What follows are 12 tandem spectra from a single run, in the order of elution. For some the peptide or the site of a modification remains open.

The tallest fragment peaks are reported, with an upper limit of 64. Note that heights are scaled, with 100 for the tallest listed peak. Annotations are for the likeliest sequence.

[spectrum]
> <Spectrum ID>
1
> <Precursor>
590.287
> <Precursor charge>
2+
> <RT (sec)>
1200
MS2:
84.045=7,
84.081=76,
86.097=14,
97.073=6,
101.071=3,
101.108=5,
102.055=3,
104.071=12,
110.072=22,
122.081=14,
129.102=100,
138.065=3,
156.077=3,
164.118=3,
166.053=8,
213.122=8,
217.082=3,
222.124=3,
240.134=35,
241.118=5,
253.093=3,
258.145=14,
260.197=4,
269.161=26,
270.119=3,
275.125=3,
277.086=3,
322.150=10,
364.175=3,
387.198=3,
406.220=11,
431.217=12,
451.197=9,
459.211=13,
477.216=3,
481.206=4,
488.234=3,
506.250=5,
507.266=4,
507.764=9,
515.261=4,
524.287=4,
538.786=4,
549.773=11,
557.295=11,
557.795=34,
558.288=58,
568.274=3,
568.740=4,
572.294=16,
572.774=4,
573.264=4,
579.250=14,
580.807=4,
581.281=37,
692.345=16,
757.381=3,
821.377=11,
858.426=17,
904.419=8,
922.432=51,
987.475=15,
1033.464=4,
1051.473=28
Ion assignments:
84.045 → immonium E-H2O
84.081 → immonium K-NH3
86.097 → immonium L/I
101.071 → immonium Q
101.108 → a1+
102.055 → immonium E
166.053 → y1+
240.134 → b2-H2O+
241.118 → b2-NH3+
258.145 → b2+
277.086 → y2-H2O+
387.198 → y3-CH4SO+
451.197 → y3+
488.234 → b4+
507.764 → b8++
558.288 → precursor-CH4SO++
579.250 → y4+
581.281 → precursor-H2O++
692.345 → y5+
757.381 → y6-CH4SO+
821.377 → y6+
858.426 → y7-CH4SO+
904.419 → y7-H2O+
922.432 → y7+
987.475 → y8-CH4SO+
1033.464 → y8-H2O+
1051.473 → y8+
Peptide: KETELQREM[Oxidation] [99%]
PTMs: oxidation on M9
Protein match: Centromere protein F (CENPF, P49454)

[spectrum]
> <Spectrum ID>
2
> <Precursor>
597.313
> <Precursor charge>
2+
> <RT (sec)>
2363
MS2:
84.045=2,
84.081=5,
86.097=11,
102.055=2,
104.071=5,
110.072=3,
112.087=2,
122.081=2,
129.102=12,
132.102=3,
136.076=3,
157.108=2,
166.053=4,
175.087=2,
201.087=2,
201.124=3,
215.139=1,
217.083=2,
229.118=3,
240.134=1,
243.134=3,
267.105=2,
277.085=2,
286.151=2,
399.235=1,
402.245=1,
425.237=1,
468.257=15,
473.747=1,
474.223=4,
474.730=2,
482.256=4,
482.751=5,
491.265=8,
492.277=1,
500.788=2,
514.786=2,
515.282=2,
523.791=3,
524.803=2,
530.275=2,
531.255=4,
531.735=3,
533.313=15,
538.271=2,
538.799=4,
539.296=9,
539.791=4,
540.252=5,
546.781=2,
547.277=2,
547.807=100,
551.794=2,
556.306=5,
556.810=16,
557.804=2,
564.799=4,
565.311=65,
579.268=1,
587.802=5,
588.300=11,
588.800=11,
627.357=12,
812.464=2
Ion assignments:
84.045 → immonium E-H2O
84.081 → immonium K-NH3
86.097 → immonium L/I
102.055 → immonium E
112.087 → immonium R-NH3
132.102 → y1+
136.076 → immonium Y
229.118 → y2-NH3+
240.134 → b2-H2O+
402.245 → y3+
565.311 → y4+
588.300 → precursor-H2O++
588.800 → precursor-NH3++
Peptide: KEEELYRNL [80%]; alternatively other [20%]

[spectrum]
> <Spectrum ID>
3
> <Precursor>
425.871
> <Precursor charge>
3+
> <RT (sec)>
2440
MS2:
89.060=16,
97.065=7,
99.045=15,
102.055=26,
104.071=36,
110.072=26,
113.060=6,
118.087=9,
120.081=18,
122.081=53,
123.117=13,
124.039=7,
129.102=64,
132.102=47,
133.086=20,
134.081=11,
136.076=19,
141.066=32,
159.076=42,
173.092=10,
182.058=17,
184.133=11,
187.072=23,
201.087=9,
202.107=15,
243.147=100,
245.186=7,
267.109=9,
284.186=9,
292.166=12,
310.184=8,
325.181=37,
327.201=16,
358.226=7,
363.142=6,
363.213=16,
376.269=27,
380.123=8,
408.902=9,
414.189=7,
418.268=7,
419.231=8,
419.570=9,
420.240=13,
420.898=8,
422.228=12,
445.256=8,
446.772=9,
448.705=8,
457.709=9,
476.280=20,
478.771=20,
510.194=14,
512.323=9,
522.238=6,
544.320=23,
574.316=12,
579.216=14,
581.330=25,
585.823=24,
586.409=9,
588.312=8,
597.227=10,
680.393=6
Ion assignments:
102.055 → immonium E
110.072 → immonium H
120.081 → immonium F
132.102 → y1+
159.076 → a2+
187.072 → b2+
414.189 → b7++
448.705 → b8-H2O++
457.709 → b8++
Peptide: GERHFAESETL [98%]
PTMs: none

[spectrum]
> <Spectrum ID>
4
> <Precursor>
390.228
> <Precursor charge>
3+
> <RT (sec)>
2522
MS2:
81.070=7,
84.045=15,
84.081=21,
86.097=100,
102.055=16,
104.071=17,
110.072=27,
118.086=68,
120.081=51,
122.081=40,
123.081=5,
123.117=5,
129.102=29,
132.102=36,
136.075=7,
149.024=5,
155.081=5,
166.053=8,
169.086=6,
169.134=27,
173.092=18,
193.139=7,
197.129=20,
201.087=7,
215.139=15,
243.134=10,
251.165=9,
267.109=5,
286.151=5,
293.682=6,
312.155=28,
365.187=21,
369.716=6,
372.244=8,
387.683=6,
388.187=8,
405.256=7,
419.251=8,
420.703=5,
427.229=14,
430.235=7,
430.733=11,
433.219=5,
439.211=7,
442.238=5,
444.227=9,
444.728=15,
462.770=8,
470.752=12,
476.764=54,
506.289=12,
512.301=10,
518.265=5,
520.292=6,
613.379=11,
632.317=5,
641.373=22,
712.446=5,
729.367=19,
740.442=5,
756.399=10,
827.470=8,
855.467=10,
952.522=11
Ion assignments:
84.045 → immonium E-H2O
84.081 → immonium K-NH3
102.055 → immonium E
118.086 → y1+
286.151 → b2+
369.716 → b6++
419.251 → b7++
476.764 → b8++
613.379 → a5+
641.373 → b5+
952.522 → b8+
Peptide: REKQVPVDVV [99%]
PTMs: none
Protein match: Eukaryotic translation initiation factor 3 subunit B (EIF3B, P55884)

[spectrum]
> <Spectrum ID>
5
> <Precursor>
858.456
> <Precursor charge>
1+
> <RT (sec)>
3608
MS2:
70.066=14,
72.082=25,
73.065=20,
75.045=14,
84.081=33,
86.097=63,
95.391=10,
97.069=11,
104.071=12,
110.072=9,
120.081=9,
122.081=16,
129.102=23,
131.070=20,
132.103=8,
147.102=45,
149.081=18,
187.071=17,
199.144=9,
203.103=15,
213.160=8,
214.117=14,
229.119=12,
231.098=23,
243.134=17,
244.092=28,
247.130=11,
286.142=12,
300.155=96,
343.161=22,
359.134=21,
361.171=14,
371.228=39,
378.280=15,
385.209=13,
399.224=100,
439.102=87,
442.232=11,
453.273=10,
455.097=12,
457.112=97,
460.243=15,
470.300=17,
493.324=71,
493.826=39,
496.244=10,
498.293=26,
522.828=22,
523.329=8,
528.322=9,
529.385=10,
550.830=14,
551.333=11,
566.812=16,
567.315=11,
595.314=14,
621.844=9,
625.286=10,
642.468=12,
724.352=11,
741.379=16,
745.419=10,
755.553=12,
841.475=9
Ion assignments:
72.082 → immonium V
86.097 → immonium L/I
187.071 → b2+
229.119 → y2-H2O+
247.130 → y2+
300.155 → b3+
343.161 → y3-H2O+
361.171 → y3+
371.228 → a4+
399.224 → b4+
442.232 → y4-H2O+
460.243 → y4+
470.300 → a5+
498.293 → b5+
595.314 → b6-NH3+
724.352 → b7-NH3+
741.379 → b7+
Peptide: GEIVVNEV [99%]
PTMs: none
Protein match: Myotubularin-related protein 10 (MTMR10, Q9NXD2)

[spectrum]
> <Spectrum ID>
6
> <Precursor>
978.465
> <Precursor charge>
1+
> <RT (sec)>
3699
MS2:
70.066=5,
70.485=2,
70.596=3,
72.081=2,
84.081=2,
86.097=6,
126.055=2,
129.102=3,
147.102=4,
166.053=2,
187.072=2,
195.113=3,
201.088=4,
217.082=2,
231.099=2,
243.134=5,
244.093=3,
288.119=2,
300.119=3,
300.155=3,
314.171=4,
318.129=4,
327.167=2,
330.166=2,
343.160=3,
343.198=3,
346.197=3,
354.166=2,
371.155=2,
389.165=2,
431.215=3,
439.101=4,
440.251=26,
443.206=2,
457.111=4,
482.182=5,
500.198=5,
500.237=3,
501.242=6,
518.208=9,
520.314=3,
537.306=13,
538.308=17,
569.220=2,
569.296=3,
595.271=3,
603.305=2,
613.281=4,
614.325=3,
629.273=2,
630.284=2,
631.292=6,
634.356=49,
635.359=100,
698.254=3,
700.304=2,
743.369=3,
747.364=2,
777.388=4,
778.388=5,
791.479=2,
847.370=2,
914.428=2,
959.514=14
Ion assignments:
86.097 → immonium L/I
201.088 → b2+
243.134 → y2-H2O+
288.119 → b3+
330.166 → y3-H2O+
371.155 → b4-H2O+
389.165 → b4+
500.198 → b5-H2O+
518.208 → b5+
613.281 → b6-H2O+
631.292 → b6+
700.304 → b7-H2O+
778.388 → y7+
847.370 → b8+
Peptide: AESTEISEL [90%]
PTMs: none
Protein match: Thioredoxin domain-containing protein 12 (TXNDC12, O95881)

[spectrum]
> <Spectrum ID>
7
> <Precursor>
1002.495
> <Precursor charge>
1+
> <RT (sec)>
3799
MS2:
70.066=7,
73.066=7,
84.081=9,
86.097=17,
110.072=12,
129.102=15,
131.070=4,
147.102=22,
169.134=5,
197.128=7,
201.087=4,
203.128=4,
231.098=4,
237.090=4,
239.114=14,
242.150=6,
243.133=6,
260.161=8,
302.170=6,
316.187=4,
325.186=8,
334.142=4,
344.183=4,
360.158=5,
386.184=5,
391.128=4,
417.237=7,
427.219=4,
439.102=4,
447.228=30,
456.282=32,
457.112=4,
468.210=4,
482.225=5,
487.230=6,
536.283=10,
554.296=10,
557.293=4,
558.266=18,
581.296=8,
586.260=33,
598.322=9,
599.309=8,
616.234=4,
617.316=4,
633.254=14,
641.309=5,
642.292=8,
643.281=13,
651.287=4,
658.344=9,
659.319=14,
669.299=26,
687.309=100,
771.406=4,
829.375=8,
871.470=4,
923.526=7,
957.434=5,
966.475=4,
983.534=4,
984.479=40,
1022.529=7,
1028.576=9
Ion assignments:
70.066 → immonium P
86.097 → immonium L/I
110.072 → immonium H
201.087 → b2+
316.187 → y3+
386.184 → internal-TFH
417.237 → y4+
487.230 → internal-TFHT
536.283 → y5-H2O+
554.296 → y5+
558.266 → a5+
586.260 → b5+
659.319 → a6+
669.299 → b6-H2O+
687.309 → b6+
984.479 → precursor-H2O+
Peptide: AETFHTPSL [90%]
PTMs: none
Protein match: TOX high mobility group box family member 4 (TOX4, O94842)

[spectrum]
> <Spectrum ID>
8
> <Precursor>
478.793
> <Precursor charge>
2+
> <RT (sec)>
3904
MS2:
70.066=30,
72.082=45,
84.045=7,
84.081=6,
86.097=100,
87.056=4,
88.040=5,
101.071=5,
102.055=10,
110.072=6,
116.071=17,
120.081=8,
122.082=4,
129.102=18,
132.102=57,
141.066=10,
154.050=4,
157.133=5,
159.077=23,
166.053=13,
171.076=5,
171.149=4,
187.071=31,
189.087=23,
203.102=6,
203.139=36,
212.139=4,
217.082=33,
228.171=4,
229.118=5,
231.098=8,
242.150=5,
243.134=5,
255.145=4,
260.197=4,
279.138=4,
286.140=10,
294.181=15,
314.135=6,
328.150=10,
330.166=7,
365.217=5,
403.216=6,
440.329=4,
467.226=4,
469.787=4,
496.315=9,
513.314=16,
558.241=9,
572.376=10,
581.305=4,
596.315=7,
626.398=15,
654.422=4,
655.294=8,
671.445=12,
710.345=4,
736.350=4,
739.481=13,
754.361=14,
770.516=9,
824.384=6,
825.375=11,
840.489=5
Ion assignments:
72.082 → immonium V
84.045 → immonium E-H2O
84.081 → immonium K-NH3
86.097 → immonium L/I
101.071 → immonium Q
102.055 → immonium E
132.102 → y1+
159.077 → a2+
187.071 → b2+
228.171 → internal-VK
229.118 → internal-EV
242.150 → y2-H2O+
243.134 → y2-NH3+
286.140 → b3+
469.787 → precursor-H2O++
572.376 → y5+
654.422 → y6-NH3+
671.445 → y6+
770.516 → y7+
Peptide: GEVVKIAQL [99%]
PTMs: none
Protein match: E1A-binding protein p400 (EP400, Q96L91)
Likely also present: TETEPPVAL/2 at m/z 478.75, with y2+ 203.139, b2+ 231.098, y5+ 496.315, b5+ 558.241, b6+ 655.294, b7+ 754.361

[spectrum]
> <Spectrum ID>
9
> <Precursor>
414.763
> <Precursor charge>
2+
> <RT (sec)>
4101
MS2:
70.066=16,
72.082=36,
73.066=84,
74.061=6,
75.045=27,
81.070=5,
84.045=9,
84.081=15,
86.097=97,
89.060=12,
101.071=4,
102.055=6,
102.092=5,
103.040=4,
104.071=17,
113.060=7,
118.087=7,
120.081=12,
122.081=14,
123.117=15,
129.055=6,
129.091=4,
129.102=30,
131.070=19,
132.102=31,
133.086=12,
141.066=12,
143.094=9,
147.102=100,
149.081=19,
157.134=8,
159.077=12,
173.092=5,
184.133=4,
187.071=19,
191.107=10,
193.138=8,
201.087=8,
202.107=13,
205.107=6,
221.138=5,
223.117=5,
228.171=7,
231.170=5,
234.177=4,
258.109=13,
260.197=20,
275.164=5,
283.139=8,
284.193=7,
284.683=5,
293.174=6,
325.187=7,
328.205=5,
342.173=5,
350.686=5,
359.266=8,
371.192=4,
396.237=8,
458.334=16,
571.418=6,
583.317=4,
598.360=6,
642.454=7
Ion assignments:
72.082 → immonium V
84.081 → immonium K-NH3
86.097 → immonium L/I
132.102 → y1+
159.077 → a2+
187.071 → b2+
258.109 → b3+
260.197 → y2+
359.266 → y3+
371.192 → b4+
458.334 → y4+
571.418 → y5+
642.454 → y6+
Peptide: ADAIVVKL [99%]
PTMs: none
Protein match: Staphylococcal nuclease domain-containing protein 1 (SND1, Q7KZF4)

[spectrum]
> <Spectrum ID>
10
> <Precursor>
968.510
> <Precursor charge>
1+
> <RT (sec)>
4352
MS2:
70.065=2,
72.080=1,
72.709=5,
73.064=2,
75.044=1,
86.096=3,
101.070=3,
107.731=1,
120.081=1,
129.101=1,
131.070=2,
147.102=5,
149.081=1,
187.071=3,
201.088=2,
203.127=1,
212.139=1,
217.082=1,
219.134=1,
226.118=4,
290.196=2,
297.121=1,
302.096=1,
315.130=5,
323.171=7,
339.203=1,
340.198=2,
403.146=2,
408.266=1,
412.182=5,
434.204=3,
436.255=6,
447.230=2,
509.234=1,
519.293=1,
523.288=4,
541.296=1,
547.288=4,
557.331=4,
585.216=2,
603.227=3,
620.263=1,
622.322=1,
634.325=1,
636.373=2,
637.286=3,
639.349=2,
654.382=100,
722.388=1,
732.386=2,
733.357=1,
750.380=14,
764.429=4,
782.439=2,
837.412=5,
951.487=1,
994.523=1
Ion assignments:
70.065 → immonium P
86.096 → immonium L/I
101.070 → immonium Q
187.071 → b2+
219.134 → y2+
226.118 → internal-QP
315.130 → b3+
323.171 → internal-QPP
339.203 → internal-PQL
412.182 → b4+
436.255 → internal-PPQL
509.234 → b5+
523.288 → internal-PPQLS
557.331 → y5+
620.263 → b6-NH3+
636.373 → y6-H2O+
654.382 → y6+
733.357 → b7-NH3+
750.380 → b7+
764.429 → y7-H2O+
782.439 → y7+
837.412 → b8+
951.487 → precursor-NH3+
Peptide: GEQPPQLSL [99%]
PTMs: none
Protein match: Phosphatidate phosphatase LPIN1 (LPIN1, Q14693)

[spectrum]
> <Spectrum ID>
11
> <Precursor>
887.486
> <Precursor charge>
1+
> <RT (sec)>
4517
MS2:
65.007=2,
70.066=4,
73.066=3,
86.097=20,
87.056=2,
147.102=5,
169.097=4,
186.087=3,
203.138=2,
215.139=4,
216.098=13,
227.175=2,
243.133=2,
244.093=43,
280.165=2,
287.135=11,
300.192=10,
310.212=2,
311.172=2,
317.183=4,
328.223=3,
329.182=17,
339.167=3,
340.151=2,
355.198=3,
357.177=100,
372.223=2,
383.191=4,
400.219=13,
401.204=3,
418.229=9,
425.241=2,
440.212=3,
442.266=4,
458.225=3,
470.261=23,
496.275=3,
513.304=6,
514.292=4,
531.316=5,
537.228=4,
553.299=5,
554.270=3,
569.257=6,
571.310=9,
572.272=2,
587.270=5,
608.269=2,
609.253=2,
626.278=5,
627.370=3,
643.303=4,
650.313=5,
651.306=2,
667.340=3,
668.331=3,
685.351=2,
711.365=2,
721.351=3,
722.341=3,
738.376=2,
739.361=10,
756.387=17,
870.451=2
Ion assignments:
86.097 → immonium L/I
87.056 → a1+
186.087 → internal-NA
203.138 → y2+
215.139 → internal-IT
216.098 → a2+
227.175 → internal-LI
243.133 → internal-EL
244.093 → b2+
287.135 → internal-TNA
310.212 → internal-LIT-H2O
317.183 → y3+
328.223 → internal-LIT
329.182 → a3+
357.177 → b3+
400.219 → y4-H2O+
401.204 → y4-NH3+
418.229 → y4+
442.266 → a4+
470.261 → b4+
513.304 → y5-H2O+
514.292 → y5-NH3+
531.316 → y5+
553.299 → b5-H2O+
571.310 → b5+
627.370 → y6-NH3+
667.340 → b6-H2O+
668.331 → b6-NH3+
685.351 → b6+
738.376 → b7-H2O+
739.361 → b7-NH3+
756.387 → b7+
870.451 → precursor-NH3+
Peptide: NELITNAL [99%]
PTMs: none
Protein match: Squalene synthase (FDFT1, P37268)

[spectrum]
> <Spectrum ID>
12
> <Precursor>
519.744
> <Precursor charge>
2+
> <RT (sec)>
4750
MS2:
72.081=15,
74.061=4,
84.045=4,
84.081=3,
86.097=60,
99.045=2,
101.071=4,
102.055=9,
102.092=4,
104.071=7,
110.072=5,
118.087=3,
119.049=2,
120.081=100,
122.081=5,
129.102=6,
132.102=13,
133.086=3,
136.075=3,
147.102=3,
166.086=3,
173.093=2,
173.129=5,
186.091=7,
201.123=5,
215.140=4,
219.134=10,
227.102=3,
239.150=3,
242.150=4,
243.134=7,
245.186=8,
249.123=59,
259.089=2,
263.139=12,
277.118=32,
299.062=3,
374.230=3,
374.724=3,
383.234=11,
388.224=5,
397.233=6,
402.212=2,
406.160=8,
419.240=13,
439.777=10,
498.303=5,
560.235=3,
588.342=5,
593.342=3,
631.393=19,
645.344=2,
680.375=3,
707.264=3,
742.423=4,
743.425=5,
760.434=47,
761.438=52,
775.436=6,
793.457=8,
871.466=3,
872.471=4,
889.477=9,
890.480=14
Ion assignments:
72.081 → immonium V
74.061 → immonium T
84.045 → immonium E-H2O
86.097 → immonium L/I
102.055 → immonium E
118.087 → y1+
120.081 → immonium F
201.123 → y2-H2O+
219.134 → y2+
227.102 → b2+
560.235 → b5+
707.264 → b6+
Peptide: PEFADM[Oxidation]ITV [95%]
PTMs: oxidation on M6
Protein match: Kinesin-like protein KIF23 (KIF23, Q02241)
Likely also present: FEELVRPF/2 at m/z 518.78, with y1+ 166.086, y2+ 263.139, b2+ 277.118, b3+ 406.160, y3+ 419.240, y5+ 631.393, y6+ 760.434, b7+ 871.466, y7+ 889.477

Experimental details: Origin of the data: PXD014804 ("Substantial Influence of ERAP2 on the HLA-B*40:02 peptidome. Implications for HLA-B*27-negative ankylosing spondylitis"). Species of origin: Homo sapiens. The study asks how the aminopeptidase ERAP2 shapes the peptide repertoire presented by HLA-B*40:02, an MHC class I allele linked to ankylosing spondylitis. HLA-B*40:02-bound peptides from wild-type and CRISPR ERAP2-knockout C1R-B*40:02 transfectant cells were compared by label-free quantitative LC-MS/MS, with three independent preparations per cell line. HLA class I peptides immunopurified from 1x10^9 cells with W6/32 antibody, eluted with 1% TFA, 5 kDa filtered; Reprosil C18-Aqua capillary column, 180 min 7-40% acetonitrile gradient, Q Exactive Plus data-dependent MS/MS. Recorded for this sample: strain: HMy2.C1R transfected with HLA-B*40:02; material: B lymphoblastoid cells; extract: HLA class I-bound peptides (W6/32 immunoaffinity, acid elution). The peptides were analyzed without enzymatic digestion. Fragmentation mode: HCD.